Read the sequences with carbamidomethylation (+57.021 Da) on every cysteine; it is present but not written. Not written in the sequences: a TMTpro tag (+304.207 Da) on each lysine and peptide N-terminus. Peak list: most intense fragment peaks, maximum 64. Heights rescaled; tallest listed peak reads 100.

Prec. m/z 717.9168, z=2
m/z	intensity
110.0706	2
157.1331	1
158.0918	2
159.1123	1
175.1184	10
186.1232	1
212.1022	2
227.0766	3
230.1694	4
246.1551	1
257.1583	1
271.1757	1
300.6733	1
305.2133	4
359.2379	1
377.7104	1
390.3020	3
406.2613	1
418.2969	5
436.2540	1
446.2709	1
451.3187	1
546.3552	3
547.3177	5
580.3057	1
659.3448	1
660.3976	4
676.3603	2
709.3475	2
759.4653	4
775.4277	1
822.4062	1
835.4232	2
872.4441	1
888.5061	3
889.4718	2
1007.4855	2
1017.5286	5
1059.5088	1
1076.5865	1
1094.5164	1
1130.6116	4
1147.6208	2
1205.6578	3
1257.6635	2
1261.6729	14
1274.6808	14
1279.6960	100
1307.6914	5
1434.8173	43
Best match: LQNVETSAIR
Est. probability: 0.99
Could also be: none found
Elemental formula: C55[13C]7H108N16[15N]2O20 | Calculated mass: 1433.8163 Da | Matched intensity: 37% | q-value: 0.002 | Order taken from the database: none
Fragment matches: 175.1184 y1 +R, 359.2379 y3 +AI, 446.2709 y4 +S, 547.3177 y5 +T, 676.3603 y6 +E, 775.4277 y7 +V, 889.4718 y8 +N, 1017.5286 y9 +Q, 418.2969 b1 +L, 546.3552 b2 +Q, 660.3976 b3 +N, 759.4653 b4 +V, 888.5061 b5 +E, 1076.5865 b7 +TS, 1147.6208 b8 +A, 158.0918 y1-NH3, 271.1757 y2-NH3, 872.4441 y8-NH3, 390.3020 a1, 1434.8173 precursor, 305.2133 whole tag

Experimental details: The peptides come from proteins digested with trypsin. Source instrument: Orbitrap Exploris 480. Multiply charged fragments may be listed at their singly charged m/z, since the data were charge-deconvoluted.